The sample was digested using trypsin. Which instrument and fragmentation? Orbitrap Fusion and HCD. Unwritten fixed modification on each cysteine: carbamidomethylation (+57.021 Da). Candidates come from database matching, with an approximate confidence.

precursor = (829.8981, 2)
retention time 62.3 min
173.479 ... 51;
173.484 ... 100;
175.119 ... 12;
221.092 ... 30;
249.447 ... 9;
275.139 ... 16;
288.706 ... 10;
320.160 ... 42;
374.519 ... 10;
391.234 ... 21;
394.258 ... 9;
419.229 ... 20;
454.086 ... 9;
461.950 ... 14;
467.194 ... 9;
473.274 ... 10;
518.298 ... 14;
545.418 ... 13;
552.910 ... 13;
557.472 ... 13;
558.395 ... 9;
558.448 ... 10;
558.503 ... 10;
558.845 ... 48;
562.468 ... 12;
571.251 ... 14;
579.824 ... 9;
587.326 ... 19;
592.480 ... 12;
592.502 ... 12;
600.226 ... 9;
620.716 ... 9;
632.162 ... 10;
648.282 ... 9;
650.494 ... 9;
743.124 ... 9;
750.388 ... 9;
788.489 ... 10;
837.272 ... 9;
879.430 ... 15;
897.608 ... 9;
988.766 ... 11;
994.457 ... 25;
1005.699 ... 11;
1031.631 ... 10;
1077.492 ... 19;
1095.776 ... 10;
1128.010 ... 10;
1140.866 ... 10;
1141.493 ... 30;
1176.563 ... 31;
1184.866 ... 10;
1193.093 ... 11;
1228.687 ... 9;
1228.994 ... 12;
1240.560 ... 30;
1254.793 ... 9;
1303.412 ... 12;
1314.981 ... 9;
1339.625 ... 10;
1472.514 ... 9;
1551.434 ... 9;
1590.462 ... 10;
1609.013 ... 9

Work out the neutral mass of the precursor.
Take the m/z, subtract 1.00728, multiply what remains by 2, and you get 1657.782 Da.

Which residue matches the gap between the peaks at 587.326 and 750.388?
The residue mass of tyrosine (Y) is 163.063, which matches the gap of 163.062.

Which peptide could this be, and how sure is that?
YGVVVM[+15.9949]DEYGQVQR [confident, 99%]

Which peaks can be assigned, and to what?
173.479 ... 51 [n/a];
173.484 ... 100 [n/a];
175.119 ... 12 [y1];
221.092 ... 30 [b2];
249.447 ... 9 [n/a];
275.139 ... 16 [n/a];
288.706 ... 10 [n/a];
320.160 ... 42 [b3];
374.519 ... 10 [n/a];
391.234 ... 21 [a4];
394.258 ... 9 [n/a];
419.229 ... 20 [b4];
454.086 ... 9 [n/a];
461.950 ... 14 [n/a];
467.194 ... 9 [n/a];
473.274 ... 10 [n/a];
518.298 ... 14 [b5];
545.418 ... 13 [n/a];
552.910 ... 13 [n/a];
557.472 ... 13 [n/a];
558.395 ... 9 [n/a];
558.448 ... 10 [n/a];
558.503 ... 10 [n/a];
558.845 ... 48 [n/a];
562.468 ... 12 [n/a];
571.251 ... 14 [y9(2+)];
579.824 ... 9 [n/a];
587.326 ... 19 [y5];
592.480 ... 12 [n/a];
592.502 ... 12 [n/a];
600.226 ... 9 [n/a];
620.716 ... 9 [n/a];
632.162 ... 10 [n/a];
648.282 ... 9 [n/a];
650.494 ... 9 [n/a];
743.124 ... 9 [n/a];
750.388 ... 9 [y6];
788.489 ... 10 [n/a];
837.272 ... 9 [n/a];
879.430 ... 15 [y7];
897.608 ... 9 [n/a];
988.766 ... 11 [n/a];
994.457 ... 25 [y8];
1005.699 ... 11 [n/a];
1031.631 ... 10 [n/a];
1077.492 ... 19 [y9-64];
1095.776 ... 10 [n/a];
1128.010 ... 10 [n/a];
1140.866 ... 10 [n/a];
1141.493 ... 30 [y9];
1176.563 ... 31 [y10-64];
1184.866 ... 10 [n/a];
1193.093 ... 11 [n/a];
1228.687 ... 9 [n/a];
1228.994 ... 12 [n/a];
1240.560 ... 30 [y10];
1254.793 ... 9 [n/a];
1303.412 ... 12 [n/a];
1314.981 ... 9 [n/a];
1339.625 ... 10 [y11];
1472.514 ... 9 [n/a];
1551.434 ... 9 [n/a];
1590.462 ... 10 [n/a];
1609.013 ... 9 [n/a]

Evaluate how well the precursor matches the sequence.
theoretical_mz=829.8958; error=+2.8 ppm.

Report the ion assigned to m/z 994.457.
The m/z 994.457 peak is y8, meaning the last 8 residues (DEYGQVQR), charge 1+.